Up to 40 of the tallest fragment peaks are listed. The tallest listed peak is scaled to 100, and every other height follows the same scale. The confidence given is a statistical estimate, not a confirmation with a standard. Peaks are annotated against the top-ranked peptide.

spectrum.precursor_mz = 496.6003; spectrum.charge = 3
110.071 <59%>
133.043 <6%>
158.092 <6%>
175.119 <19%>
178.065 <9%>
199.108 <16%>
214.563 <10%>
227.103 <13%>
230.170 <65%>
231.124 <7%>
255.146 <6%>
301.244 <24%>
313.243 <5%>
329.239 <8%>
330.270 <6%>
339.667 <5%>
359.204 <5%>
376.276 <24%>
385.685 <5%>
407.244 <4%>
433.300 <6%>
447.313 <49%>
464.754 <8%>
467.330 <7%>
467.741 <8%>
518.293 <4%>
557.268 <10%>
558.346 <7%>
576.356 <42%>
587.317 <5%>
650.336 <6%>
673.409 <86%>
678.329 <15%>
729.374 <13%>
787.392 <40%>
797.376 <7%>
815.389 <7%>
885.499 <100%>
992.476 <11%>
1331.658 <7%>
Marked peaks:
* 376.28 = y1 +K(+229.16)
* 447.31 = y2 +A
* 576.36 = y3 +E
* 673.41 = y4 +P
* 678.33 = b3 +C(+57.02)C(+57.02)K(+229.16)
* 339.67 = b3^2
* 815.39 = b4 +H
* 558.35 = y3-H2O
* 797.38 = b4-H2O
* 133.04 = a1
* 650.34 = a3
* 787.39 = a4
* 199.11 = internal-PE-CO
* 227.10 = internal-PE
* 518.29 = internal-C(+57.02)K(+229.16)
* 110.07 = immonium H
* 230.17 = tag ion
Call: C(+57.02)C(+57.02)K(+229.16)HPEAK(+229.16) (near certain)
Chemical formula: C57[13C]8H108N16[15N]2O17S2
Calculated mass: 1486.7790 Da
Error: +0.0 ppm
Intensity explained: 61%
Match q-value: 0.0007
Taxon: Homo sapiens
Precursor neutral mass: 1486.779 Da

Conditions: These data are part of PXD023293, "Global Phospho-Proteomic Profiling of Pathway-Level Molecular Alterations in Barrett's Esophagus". The sample was obtained from Homo sapiens. The sample: material: esophageal biopsy; multiplexed: Barrett's esophagus, paired adjacent normal and non-Barrett's control biopsies. enzyme=trypsin. Instrument for these spectra: Q Exactive HF-X. The peak lists were processed by MaxQuant, which moves fragments of known charge to their 1+ m/z.